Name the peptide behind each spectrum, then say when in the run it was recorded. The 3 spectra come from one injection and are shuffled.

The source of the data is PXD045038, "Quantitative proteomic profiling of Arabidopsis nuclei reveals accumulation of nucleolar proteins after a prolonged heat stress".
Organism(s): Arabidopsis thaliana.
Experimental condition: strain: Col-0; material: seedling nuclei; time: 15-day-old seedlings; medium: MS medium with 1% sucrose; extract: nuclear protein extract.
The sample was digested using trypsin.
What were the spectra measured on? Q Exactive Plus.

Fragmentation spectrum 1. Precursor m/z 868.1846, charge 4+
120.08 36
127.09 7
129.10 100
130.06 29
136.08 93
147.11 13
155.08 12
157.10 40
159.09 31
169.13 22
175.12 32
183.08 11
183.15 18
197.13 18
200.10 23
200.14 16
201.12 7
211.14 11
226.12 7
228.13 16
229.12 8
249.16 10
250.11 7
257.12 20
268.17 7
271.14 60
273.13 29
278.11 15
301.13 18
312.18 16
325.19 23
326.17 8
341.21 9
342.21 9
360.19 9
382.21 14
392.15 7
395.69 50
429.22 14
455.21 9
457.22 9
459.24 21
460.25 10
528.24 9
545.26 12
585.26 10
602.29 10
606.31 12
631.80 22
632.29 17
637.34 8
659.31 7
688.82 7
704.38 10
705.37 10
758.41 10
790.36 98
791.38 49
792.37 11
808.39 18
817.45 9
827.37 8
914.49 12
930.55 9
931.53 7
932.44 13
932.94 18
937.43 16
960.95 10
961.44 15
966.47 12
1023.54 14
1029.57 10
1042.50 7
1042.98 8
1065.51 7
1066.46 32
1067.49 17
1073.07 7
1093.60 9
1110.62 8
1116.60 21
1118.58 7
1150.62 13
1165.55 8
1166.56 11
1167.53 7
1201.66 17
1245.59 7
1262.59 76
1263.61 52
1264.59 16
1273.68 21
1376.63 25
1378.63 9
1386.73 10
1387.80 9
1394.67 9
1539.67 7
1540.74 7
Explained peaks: 175.12 y1, 312.18 y2, 459.24 y3, 606.31 y4, 808.39 y5, 937.43 y6, 1066.46 y7, 1165.55 y8, 1262.59 y9, 631.80 y9^2, 1376.63 y10, 688.82 y10^2, 1539.67 y11, 827.37 y12^2, 932.44 y14^2, 960.95 y15^2, 157.10 b2, 271.14 b3, 457.22 b4, 914.49 b8, 1110.62 b10, 1273.68 b11, 637.34 b11^2, 1386.73 b12, 129.10 a2, 127.09 int(GP-CO), 155.08 int(GP), 169.13 int(PV-CO), 183.15 int(PL-CO), 197.13 int(PV), 200.14 int(LN-CO), 201.12 int(SI), 211.14 int(PL), 228.13 int(LN), 229.12 int(VE), 268.17 int(GPL), 273.13 int(NW-CO), 278.11 int(NY), 301.13 int(NW), 325.19 int(PLN), 326.17 int(PVE), 360.19 int(PVY), 602.29 int(PLNYN), 120.08 imm(F), 136.08 imm(Y), 159.09 imm(W), 932.94 y14^2 13C, 1166.56 y8 13C
Peptide: GVNWTSIRPVYIYGPLNYNPVEEW(ox)FFHR
Probability: 90%
RT: 66.0 min

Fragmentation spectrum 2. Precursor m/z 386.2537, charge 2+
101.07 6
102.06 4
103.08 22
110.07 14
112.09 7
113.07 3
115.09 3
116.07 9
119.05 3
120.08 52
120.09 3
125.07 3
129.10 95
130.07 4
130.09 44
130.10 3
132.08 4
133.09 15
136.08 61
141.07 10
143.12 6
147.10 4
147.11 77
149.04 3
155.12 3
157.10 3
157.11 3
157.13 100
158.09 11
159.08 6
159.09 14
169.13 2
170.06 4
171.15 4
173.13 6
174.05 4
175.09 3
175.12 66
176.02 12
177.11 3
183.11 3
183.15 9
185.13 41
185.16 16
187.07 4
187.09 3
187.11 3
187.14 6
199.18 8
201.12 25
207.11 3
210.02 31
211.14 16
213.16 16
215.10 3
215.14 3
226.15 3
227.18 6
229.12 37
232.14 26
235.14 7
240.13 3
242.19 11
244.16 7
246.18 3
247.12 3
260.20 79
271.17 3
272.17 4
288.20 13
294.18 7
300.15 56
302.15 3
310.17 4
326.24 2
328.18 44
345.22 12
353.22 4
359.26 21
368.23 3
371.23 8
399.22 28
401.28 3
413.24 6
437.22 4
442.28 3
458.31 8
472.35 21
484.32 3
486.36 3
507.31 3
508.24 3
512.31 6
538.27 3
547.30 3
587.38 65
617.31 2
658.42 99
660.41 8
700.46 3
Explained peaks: 147.11 y1, 260.20 y2, 359.26 y3, 472.35 y4, 587.38 y5, 658.42 y6, 185.13 b2, 300.15 b3, 413.24 b4, 512.31 b5, 129.10 y1-H2O, 130.09 y1-NH3, 242.19 y2-H2O, 157.13 a2, 159.08 int(AD-CO), 185.16 int(LV-CO), 187.07 int(AD), 201.12 int(DL-CO), 213.16 int(LV), 229.12 int(DL), 326.24 int(LVL), 328.18 int(DLV), 399.22 int(ADLV)
Peptide: LADLVLK
Probability: 99%
RT: 29.0 min

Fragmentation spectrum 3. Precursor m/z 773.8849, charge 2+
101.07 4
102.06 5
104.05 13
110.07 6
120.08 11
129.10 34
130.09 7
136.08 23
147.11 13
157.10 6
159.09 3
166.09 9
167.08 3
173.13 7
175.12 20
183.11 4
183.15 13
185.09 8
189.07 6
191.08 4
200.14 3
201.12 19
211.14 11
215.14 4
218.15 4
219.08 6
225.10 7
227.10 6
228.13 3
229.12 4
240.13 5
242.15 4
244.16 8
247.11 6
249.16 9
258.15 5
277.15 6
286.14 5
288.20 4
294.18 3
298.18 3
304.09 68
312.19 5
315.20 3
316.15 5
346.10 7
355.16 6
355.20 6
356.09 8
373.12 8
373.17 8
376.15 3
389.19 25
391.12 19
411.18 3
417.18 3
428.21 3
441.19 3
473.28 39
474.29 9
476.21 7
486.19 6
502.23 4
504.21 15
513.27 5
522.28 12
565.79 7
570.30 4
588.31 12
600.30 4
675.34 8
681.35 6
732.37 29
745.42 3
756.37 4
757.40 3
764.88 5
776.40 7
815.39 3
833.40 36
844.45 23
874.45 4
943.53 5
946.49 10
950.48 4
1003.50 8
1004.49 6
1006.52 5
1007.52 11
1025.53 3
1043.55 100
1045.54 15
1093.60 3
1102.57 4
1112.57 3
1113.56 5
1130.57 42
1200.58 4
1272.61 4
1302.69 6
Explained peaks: 175.12 y1, 288.20 y2, 473.28 y4, 588.31 y5, 675.34 y6, 732.37 y7, 833.40 y8, 946.49 y9, 1043.55 y10, 522.28 y10^2, 1130.57 y11, 565.79 y11^2, 189.07 b2, 304.09 b3, 417.18 b4, 504.21 b5, 815.39 b8, 1025.53 y10-H2O, 513.27 y10-H2O^2, 1112.57 y11-H2O, 1113.56 y11-NH3, 486.19 b5-H2O, 389.19 a4, 476.21 a5, 764.88 precursor-H2O^2, 157.10 int(SP-CO), 167.08 int(SP-H2O), 173.13 int(IS-CO), 183.11 int(IS-H2O), 183.15 int(PL-CO), 185.09 int(SP), 201.12 int(IS), 211.14 int(PL), 215.14 int(LT), 229.12 int(DI), 242.15 int(QI), 286.14 int(GDI), 294.18 int(PLT-H2O), 298.18 int(ISP), 312.19 int(PLT), 316.15 int(DIS), 101.07 imm(Q), 104.05 imm(M)
Peptide: MGDISPLTGSN(deam)GQIR
Probability: 99%
RT: 30.3 min